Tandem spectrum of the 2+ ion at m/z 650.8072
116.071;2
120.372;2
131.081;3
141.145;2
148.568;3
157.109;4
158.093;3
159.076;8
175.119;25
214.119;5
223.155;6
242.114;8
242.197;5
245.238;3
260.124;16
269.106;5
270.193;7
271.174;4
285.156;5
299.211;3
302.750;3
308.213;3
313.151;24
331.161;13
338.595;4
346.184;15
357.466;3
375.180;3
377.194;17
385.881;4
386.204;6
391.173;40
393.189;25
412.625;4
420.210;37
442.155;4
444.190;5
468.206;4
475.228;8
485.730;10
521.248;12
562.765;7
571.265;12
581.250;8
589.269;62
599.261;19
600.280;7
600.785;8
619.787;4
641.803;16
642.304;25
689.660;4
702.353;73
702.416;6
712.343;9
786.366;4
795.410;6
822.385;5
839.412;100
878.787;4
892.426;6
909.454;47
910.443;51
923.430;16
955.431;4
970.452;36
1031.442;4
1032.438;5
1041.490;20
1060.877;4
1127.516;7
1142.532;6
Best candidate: TGTAMHINENGR
Match confidence: 99%
Other contenders: -
PTMs: none
Monoisotopic mass: 1299.5990 Da
Precursor mass error: +0.7 ppm
Intensity explained: 65%
Bond coverage: 10 of 11
Source protein: YD repeat protein (Fjoh_0606, A5FMC0)
Organism: Flavobacterium johnsoniae
Precursor neutral mass: 1299.600 Da
Ions assigned: {"a2": 131.081, "y1-H2O": 157.109, "y1-NH3": 158.093, "b2": 159.076, "y1": 175.119, "b3-H2O": 242.114, "b3": 260.124, "internal MH": 269.106, "b4-H2O": 313.151, "b4": 331.161, "y3": 346.184, "y7^2": 420.210, "b5-H2O": 444.190, "y4": 475.228, "y8^2": 485.730, "y9^2": 521.248, "y10-H2O^2": 562.765, "a6": 571.265, "b6-H2O": 581.250, "y5": 589.269, "b6": 599.261, "y11^2": 600.280, "y11^2 M+1": 600.785, "precursor-H2O^2": 641.803, "precursor-H2O^2 M+1": 642.304, "y6": 702.353, "b7": 712.343, "y7-NH3": 822.385, "y7": 839.412, "b9": 955.431, "y8": 970.452, "y9": 1041.490, "y10": 1142.532}

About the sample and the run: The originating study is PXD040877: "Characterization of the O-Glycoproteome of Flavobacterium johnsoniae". Organism: Flavobacterium johnsoniae UW101. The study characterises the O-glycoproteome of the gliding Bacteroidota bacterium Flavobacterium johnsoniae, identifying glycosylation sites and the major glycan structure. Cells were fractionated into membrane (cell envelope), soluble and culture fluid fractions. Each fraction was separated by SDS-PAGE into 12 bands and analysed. The sample: strain: UW101; extract: SDS-PAGE gel bands, trypsin digest. The sample was digested using trypsin. Measured on Orbitrap Fusion Lumos.